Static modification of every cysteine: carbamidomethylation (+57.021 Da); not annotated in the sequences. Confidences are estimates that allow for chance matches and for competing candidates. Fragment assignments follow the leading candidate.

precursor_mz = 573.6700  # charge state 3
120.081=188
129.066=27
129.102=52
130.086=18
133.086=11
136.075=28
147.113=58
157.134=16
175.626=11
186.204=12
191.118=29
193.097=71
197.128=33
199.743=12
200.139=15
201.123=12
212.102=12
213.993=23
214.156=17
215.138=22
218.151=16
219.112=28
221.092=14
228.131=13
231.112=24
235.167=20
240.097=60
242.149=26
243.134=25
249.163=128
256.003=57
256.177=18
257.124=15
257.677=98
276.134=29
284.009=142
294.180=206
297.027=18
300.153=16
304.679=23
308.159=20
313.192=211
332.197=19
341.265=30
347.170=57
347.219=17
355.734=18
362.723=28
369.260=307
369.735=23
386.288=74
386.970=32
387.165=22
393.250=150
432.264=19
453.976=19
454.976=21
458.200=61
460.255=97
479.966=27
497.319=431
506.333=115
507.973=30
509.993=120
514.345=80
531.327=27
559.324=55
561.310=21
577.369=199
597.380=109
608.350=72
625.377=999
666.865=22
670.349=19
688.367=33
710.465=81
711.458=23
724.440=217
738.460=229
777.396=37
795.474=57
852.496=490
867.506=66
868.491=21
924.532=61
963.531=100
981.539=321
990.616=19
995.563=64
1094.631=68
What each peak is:
y(1) +K 147.11
y(2) +F 294.18
y(3) +V 393.25
y(3) 2+ 197.13
y(4) +L 506.33
y(5) +A 577.37
y(6) +F 724.44
y(6) 2+ 362.72
y(7) +A 795.47
y(8) +G 852.50
y(9) +E 981.54
y(10) +L 1094.63
b(2) +RV 256.18
b(3) +I 369.26
b(4) +Q 497.32
b(4) 2+ 249.16
b(5) +Q 625.38
b(5) 2+ 313.19
b(6) +L 738.46
b(6) 2+ 369.74
b(7) +E 867.51
b(8) +G 924.53
b(9) +A 995.56
y(1)-H2O 129.10
y(1)-NH3 130.09
y(9)-H2O 963.53
y(12)-H2O 2+ 666.87
b(2)-NH3 2+ 120.08
b(5)-NH3 608.35
b(5)-NH3 2+ 304.68
a(3) 341.27
a(5) 597.38
a(6) 710.47
int. GA 129.07
int. AF-CO 191.12
int. IQ-CO 214.16
int. LE-CO 215.14
int. AF 219.11
int. IQ 242.15
int. LE 243.13
int. QQ 257.12
int. GAF 276.13
int. LEG 300.15
int. FAL 332.20
int. GAFA 347.17
Peptide: RVIQQLEGAFALVFK (99%)
Modified residues: none
Elemental formula: C81H131N21O20
Monoisotopic mass: 1717.9879 Da
Error: +0.1 ppm
Bonds covered: 13 of 14
Residues whose order the peaks leave open: R1-V2

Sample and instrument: Sample source (organism): Homo sapiens. Dissociation method: HCD.